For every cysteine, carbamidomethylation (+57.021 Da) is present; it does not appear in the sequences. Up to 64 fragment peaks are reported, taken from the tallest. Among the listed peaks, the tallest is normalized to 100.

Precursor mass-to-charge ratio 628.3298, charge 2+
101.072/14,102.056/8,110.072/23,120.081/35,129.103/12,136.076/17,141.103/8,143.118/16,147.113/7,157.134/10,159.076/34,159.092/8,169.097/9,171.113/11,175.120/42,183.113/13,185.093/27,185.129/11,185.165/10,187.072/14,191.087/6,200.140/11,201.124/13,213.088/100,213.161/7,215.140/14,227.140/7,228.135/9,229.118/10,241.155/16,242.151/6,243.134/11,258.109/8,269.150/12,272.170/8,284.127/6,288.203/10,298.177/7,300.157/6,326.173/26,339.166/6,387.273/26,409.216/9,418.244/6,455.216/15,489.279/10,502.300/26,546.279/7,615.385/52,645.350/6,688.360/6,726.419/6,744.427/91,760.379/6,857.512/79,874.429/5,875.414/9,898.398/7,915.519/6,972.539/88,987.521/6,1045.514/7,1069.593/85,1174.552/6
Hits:
1. DAPDIELDVLR | near certain, 99%
Bond coverage: 9 of 10
Taxon: Streptomyces rimosus
Precursor neutral mass: 1254.645 Da
Explained peaks: 175.120 y1; 288.203 y2; 387.273 y3; 502.300 y4; 615.385 y5; 744.427 y6; 857.512 y7; 972.539 y8; 1069.593 y9; 187.072 b2; 284.127 b3; 726.419 y6-H2O; 159.076 a2; 141.103 internal-AP-CO; 169.097 internal-AP; 185.093 internal-PD-CO; 185.165 internal-VL-CO; 201.124 internal-DI-CO; 213.088 internal-PD; 213.161 internal-VL; 215.140 internal-IE-CO; 229.118 internal-DI; 243.134 internal-IE; 326.173 internal-PDI; 455.216 internal-PDIE; 102.056 immonium E

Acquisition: The specimen is from Streptomyces rimosus subsp. rimosus. Recorded for this sample: material: cells. Proteins were digested with trypsin. Instrument used: Q Exactive HF. Fragment m/z values are singly charged equivalents where a charge could be assigned, and as recorded otherwise.